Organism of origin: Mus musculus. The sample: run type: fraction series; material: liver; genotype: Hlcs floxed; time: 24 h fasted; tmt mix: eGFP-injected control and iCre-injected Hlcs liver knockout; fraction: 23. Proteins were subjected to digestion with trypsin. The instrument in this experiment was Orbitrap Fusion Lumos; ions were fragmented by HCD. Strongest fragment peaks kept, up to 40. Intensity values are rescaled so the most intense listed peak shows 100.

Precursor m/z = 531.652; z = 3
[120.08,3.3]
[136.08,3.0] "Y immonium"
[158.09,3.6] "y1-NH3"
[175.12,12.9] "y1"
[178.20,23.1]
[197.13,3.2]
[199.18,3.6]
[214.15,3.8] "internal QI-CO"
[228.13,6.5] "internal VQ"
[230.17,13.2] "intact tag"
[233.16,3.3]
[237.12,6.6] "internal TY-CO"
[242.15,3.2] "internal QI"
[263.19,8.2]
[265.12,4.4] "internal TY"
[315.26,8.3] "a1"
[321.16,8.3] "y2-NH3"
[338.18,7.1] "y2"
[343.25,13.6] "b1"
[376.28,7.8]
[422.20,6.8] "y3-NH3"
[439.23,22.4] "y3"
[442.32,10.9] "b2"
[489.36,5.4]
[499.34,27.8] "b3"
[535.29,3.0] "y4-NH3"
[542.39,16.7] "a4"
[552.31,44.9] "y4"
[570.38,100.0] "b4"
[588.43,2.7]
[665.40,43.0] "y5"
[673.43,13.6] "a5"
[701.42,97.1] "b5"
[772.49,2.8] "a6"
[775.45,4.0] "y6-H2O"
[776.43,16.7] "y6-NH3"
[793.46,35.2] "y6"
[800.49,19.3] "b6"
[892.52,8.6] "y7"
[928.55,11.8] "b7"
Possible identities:
* (+229.16)-IVGAMVQIITYR (prob. 99%)
Explained intensity: 91% | Bond coverage: 11 of 11